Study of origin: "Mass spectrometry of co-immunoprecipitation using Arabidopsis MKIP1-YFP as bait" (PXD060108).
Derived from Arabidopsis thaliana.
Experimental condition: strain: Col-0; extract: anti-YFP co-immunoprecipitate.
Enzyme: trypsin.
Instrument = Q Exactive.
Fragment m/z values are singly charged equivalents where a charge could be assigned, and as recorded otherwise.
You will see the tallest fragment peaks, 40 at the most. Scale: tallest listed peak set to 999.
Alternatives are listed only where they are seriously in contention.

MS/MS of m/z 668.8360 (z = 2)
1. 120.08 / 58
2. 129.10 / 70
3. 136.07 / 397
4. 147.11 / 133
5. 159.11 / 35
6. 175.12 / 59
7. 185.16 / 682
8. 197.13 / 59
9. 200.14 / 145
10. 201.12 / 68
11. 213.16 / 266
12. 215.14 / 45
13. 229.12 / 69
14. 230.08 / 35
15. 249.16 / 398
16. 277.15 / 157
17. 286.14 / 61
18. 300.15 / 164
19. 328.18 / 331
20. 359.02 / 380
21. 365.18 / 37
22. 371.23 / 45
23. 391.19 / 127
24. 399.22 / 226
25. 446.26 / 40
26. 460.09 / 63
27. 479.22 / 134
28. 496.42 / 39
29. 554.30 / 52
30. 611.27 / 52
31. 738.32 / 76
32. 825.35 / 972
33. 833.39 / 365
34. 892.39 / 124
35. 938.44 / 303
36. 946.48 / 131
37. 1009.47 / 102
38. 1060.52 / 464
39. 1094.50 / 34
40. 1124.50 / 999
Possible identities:
1. LVDAISQMNSMK, probability 99%
Chemical formula: C55H97N15O19S2
Matched intensity: 58%
Cleavages seen: 8 of 11
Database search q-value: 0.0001
Neutral mass: 1335.657 Da
Assignments:
129.10: y1-H2O
147.11: y1
185.16: a2
201.12: internal IS
213.16: b2
286.14: internal VDA
300.15: internal DAI
328.18: b3
365.18: y3
371.23: a4
399.22: b4
479.22: y4
738.32: y6
825.35: y7
938.44: y8
1009.47: y9
1124.50: y10